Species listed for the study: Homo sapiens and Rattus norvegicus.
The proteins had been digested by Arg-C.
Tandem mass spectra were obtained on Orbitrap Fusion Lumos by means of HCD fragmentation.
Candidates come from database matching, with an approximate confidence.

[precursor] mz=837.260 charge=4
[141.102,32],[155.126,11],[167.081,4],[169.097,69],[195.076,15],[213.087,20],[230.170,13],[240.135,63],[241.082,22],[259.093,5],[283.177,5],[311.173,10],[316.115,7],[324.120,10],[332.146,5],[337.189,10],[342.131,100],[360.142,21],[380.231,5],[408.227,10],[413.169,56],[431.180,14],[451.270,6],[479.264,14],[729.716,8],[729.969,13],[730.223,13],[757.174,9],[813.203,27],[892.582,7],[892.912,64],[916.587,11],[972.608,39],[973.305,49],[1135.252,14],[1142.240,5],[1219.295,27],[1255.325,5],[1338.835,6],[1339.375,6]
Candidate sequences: {"(+42.01)-SETAPAAPAAPAPAEK(+229.16)TPVK(+229.16)K(+229.16)K(+229.16)AR": "very likely"}
Mods: acetylation on the N-terminus, a TMT 6/10/11-plex tag on K16, a TMT 6/10/11-plex tag on K20, a TMT 6/10/11-plex tag on K21 and a TMT 6/10/11-plex tag on K22
Elemental formula: C139[13C]16H261N35[15N]4O41
Calculated monoisotopic mass: 3344.9955 Da
Cleavages seen: 7 of 23
Source protein: Histone H1.4 (H1-4, P10412)
Species: Homo sapiens
Order taken from the database: S1-E2, P5-A6, P8-A10, P11-A12, P13-R24
Annotation: 141.102 (internal AP-CO), 169.097 (internal AP), 230.170 (tag ion), 240.135 (internal APA), 241.082 (b2-H2O), 259.093 (b2), 311.173 (internal APAA), 332.146 (a3), 337.189 (internal PAAP), 342.131 (b3-H2O), 360.142 (b3), 408.227 (internal PAAPA), 413.169 (b4-H2O), 431.180 (b4), 479.264 (internal PAAPAA), 757.174 (y12(3+)), 813.203 (y14(3+)), 892.912 (y17(3+)), 916.587 (y18(3+)), 972.608 (y20(3+)), 1135.252 (y12(2+)), 1219.295 (y14(2+))